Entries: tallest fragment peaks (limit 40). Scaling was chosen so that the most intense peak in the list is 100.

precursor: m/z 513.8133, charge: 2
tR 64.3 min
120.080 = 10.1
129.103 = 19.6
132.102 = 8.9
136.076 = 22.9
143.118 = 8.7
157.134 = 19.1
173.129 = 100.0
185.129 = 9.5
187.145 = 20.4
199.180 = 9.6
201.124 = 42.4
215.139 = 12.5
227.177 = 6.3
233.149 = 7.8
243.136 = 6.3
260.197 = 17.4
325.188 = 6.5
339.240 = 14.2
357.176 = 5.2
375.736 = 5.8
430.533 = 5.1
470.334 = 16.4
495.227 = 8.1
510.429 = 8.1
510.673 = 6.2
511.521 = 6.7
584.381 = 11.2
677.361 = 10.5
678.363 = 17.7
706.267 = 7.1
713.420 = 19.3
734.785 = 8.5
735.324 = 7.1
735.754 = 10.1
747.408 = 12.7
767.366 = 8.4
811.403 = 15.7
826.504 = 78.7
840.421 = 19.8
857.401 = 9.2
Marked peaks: 132.102 y(1)+; 260.197 y(2)+; 470.334 y(4)+; 584.381 y(5)+; 713.420 y(6)+; 826.504 y(7)+; 201.124 b(2)+; 173.129 a(2)+; 199.180 internal LL-CO; 215.139 internal LE-CO; 227.177 internal LL; 243.136 internal LE; 325.188 internal NPL; 339.240 internal PLK; 357.176 internal LEN
Suggested sequence: SLLENPLKL (very strong, 99%)
Formula: C47H83N11O14 | Theoretical neutral mass: 1025.6121 Da | Error: -0.0 ppm | Explained intensity: 55% | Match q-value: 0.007 | Precursor neutral mass: 1025.612 Da | Residues whose order the peaks leave open: S1-L2, P6-L7

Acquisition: Sample source (organism): Homo sapiens. The sample: strain: SU-DIPG43; material: cultured cells; health: diffuse intrinsic pontine glioma; medium: tumor stem medium; extract: HLA-A2 peptide pull-down (BB7.2); method: Q Exactive Plus, nanoLC-MS/MS DDA. Measurement was carried out with no protease digestion.